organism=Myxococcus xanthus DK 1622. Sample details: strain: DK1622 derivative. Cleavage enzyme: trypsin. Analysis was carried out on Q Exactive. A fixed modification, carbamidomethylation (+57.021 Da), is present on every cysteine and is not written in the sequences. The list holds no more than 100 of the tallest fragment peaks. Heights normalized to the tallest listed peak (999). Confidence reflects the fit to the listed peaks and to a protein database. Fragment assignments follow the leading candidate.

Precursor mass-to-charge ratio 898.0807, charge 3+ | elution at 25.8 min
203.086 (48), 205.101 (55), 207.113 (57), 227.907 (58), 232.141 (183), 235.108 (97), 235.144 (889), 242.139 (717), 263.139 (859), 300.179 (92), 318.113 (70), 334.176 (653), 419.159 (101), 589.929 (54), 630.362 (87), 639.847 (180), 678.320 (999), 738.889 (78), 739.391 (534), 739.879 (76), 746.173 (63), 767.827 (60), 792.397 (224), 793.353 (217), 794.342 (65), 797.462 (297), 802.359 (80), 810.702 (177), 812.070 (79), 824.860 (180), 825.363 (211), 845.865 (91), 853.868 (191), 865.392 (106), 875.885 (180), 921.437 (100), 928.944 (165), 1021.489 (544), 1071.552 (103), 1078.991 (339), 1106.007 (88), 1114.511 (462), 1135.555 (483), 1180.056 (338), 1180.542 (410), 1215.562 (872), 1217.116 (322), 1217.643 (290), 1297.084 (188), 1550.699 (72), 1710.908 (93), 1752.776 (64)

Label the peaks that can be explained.
y2 +GR (232.14); y6 (678.32); y7 +D (793.35); y8 +K (921.44); y13++ (792.40); y16++ +TGD (928.94); y18++ +GQ (1021.49); y19++ +D (1078.99); y20++ +A (1114.51); y21++ +M (1180.06); y22++ +A (1215.56); y22+++ (810.70); y23++ +Y (1297.08); b2 +VY (263.14); b3 +A (334.18); y10-NH3 (1180.54); y20-NH3++ (1106.01); a2 (235.14); int. AM (203.09); int. YA-CO (207.11); int. YA (235.11); int. MAD (318.11)

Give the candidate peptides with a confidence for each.
VYAMADGQTGDRETYLKDGPYEGR
Match probability: 99%